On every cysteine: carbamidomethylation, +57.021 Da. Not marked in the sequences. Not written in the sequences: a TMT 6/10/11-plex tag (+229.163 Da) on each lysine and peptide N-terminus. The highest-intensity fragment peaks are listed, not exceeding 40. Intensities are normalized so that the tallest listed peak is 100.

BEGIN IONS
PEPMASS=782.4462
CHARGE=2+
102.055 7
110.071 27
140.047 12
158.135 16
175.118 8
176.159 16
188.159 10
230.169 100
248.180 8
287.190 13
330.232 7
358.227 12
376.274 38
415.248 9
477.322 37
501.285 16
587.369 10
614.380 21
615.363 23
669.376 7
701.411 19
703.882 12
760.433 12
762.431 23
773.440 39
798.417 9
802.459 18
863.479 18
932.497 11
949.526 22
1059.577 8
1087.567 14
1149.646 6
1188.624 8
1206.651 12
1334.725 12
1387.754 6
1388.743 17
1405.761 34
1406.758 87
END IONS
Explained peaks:
376.274	y1
477.322	y2
614.380	y3
701.411	y4
802.459	y5
949.526	y6
1149.646	y8
287.190	b1
358.227	b2
415.248	b3
615.363	b5
762.431	b6
863.479	b7
1087.567	b9
1188.624	b10
932.497	b8-18
330.232	a2
587.369	a5
1059.577	a9
773.440	precursor-18^2+
110.071	imm H
230.169	whole tag
Putative peptide: GAGSIFTSHTK (0.99)
Elemental formula: C64[13C]8H116N16[15N]2O20
Theoretical neutral mass: 1562.8822 Da
Mass error: -2.8 ppm
Matched intensity: 61%
Backbone bonds with an ion: 9 of 10
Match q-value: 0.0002
Species: Nematostella vectensis
Measured neutral mass: 1562.878 Da

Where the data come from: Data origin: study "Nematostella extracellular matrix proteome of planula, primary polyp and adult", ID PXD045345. The sample analysed here came from Nematostella vectensis. Experimental condition: material: decellularized mesoglea (extracellular matrix). Digestion: trypsin. Source instrument: Q Exactive.